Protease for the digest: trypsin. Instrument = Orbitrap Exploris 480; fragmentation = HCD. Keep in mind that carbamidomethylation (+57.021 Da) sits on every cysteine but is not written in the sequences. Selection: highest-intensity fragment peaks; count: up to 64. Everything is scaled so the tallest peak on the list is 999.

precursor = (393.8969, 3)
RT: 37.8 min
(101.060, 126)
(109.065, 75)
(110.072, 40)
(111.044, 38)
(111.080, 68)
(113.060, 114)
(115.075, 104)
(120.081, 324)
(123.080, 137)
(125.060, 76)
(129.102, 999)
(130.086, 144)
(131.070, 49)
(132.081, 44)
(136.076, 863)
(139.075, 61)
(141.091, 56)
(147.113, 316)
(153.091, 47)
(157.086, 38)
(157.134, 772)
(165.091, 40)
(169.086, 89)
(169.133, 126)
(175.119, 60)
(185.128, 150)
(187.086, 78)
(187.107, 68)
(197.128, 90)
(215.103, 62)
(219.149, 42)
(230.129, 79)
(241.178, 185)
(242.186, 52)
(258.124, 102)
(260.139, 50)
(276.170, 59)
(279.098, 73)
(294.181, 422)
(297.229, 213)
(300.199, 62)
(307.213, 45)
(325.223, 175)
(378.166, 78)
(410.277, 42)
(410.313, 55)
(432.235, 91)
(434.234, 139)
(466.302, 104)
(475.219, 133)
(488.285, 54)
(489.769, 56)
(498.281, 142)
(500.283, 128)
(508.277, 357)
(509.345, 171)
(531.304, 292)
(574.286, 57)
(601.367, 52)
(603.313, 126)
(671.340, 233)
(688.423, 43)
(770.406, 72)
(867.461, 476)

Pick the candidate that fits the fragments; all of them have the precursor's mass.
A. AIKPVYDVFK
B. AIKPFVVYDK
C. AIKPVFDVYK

Best fit: A
b and y ions matched to peaks: 12 for A, 7 for B and 9 for C.

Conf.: 99%
Fragment annotation:
120.081	Imm-F
129.102	y1-H2O+
130.086	y1-NH3+
136.076	Imm-Y
147.113	y1+
157.134	a2+
185.128	b2+
187.107	internal-DV-CO
197.128	y3++
215.103	internal-DV
242.186	internal-IK
276.170	y2-H2O+
279.098	internal-YD
294.181	y2+
325.223	internal-KPV
378.166	internal-VYD
410.277	b4+
434.234	y7++
475.219	internal-PVYD
488.285	internal-KPVY
489.769	y8-NH3++
498.281	y8++
508.277	y4+
509.345	b5+
574.286	internal-PVYDV
671.340	y5+
770.406	y6+
867.461	y7+